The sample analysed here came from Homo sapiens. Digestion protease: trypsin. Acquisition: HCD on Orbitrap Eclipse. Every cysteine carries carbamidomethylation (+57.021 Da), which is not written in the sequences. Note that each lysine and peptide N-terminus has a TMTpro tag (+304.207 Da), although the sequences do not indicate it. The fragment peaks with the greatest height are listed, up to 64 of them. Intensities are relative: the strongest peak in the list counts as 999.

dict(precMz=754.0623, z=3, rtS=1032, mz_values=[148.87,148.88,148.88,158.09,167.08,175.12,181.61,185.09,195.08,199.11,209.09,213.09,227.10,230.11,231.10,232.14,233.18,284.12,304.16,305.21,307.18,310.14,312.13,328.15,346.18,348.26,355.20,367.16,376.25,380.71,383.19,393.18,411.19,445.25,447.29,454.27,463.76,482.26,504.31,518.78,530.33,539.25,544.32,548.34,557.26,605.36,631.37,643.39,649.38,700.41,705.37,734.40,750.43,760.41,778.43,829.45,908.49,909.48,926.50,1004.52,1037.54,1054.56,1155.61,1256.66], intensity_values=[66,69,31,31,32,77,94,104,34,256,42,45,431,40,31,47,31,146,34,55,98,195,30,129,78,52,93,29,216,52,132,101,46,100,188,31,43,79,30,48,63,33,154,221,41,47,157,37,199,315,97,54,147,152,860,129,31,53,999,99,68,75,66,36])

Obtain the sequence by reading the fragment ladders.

The neutral mass calculated from the precursor m/z 754.0623 and charge 3+ is 2259.165 Da.

Reading from the C-terminal end, the y series starts at water plus a proton (19.018):
y1 175.12: +156.10 = R
y2 232.14: +57.02 = G
y3 346.18: +114.04 = N
y4 445.25: +99.07 = V
y5 544.32: +99.07 = V
y6 643.39: +99.07 = V
y7 700.41: +57.02 = G
y8 829.45: +129.04 = E
y9 926.50: +97.05 = P
y10 1054.56: +128.06 = Q
y11 1155.61: +101.05 = T
y12 1256.66: +101.05 = T
What is left from the last y ion to MH+: 1003.51 = an unassigned stretch

b series from the N-terminal end, starting value H+ (1.007):
b1 376.25: +375.24 = A with the terminal +304.21
b2 447.29: +71.04 = A
b3 548.34: +101.05 = T
b4 649.38: +101.04 = T
b5 778.43: +129.05 = E
b7 1004.52: +226.09 = a mass that would fit E + P

What the steps support is AATTE(226.09 Da)TTQPEGVVVNGR; they leave the rest open.

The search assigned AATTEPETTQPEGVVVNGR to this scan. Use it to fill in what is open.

226.09: PE, 226.095 by calculation
Peptide mass: 2259.167 Da (calculated).

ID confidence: 0.99
Fragment annotation: 158.09 y1-NH3, 175.12 y1, 199.11 internal EP-CO, 209.09 internal EP-H2O, 213.09 internal TE-H2O, 227.10 internal EP, 230.11 internal TQ, 231.10 internal TE, 232.14 y2, 284.12 internal PEG, 305.21 tag ion, 310.14 internal TEP-H2O, 328.15 internal TEP, 346.18 y3, 348.26 a1, 376.25 b1, 383.19 internal PEGV, 445.25 y4, 447.29 b2, 463.76 y9²⁺, 482.26 internal PEGVV, 518.78 y10-H2O²⁺, 530.33 b3-H2O, 544.32 y5, 548.34 b3, 557.26 internal PETTQ, 631.37 b4-H2O, 643.39 y6, 649.38 b4, 700.41 y7, 750.43 a5, 760.41 b5-H2O, 778.43 b5, 829.45 y8, 908.49 y9-H2O, 909.48 y9-NH3, 926.50 y9, 1004.52 b7, 1037.54 y10-NH3, 1054.56 y10, 1155.61 y11, 1256.66 y12